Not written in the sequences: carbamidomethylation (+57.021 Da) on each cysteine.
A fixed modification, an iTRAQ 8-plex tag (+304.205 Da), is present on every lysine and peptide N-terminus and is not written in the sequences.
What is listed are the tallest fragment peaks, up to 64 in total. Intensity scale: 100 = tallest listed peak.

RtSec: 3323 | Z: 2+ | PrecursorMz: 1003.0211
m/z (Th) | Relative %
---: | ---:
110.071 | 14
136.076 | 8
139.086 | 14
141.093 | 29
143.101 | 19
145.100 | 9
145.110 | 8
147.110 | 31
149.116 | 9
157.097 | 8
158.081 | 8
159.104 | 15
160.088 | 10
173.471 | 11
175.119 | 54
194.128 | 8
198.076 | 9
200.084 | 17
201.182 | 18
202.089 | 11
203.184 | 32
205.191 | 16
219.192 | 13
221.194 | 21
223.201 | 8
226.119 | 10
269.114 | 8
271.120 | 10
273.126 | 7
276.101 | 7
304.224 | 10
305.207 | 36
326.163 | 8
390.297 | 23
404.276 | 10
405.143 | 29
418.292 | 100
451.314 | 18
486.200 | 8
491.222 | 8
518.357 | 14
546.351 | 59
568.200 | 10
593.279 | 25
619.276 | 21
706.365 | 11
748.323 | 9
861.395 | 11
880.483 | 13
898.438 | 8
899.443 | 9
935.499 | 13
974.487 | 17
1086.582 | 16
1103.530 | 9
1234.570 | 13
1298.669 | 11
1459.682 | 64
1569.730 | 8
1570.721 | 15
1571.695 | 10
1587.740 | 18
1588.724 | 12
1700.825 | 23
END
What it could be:
  IQPQMELLEQGSGDR, 99%
Modifications: only the fixed ones; Theoretical neutral mass: 2004.0253 Da; Cleavages seen: 10 of 14; Neutral mass: 2004.028 Da; Order not shown by the fragments: P3-Q4, G11-D14
Ions assigned: 175.119 is y1, 390.297 is a1, 418.292 is b1, 486.200 is internal PQME, 491.222 is y5, 518.357 is a2, 546.351 is b2, 619.276 is y6, 748.323 is y7, 861.395 is y8, 974.487 is y9, 1103.530 is y10, 1234.570 is y11, 1459.682 is y13, 1569.730 is y14-H2O, 1570.721 is y14-NH3, 1587.740 is y14

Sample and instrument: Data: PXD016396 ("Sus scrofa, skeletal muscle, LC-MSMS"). The sample comes from Sus scrofa domesticus. Muscle lysed in SDS/urea buffer with PMSF, reduced with TCEP, alkylated with iodoacetamide, trypsin digested, iTRAQ 8-plex labelled, pooled and fractionated; nano-LC-MS/MS on an Orbitrap instrument. Protease: trypsin. Instrument = Orbitrap Fusion; fragmentation = HCD.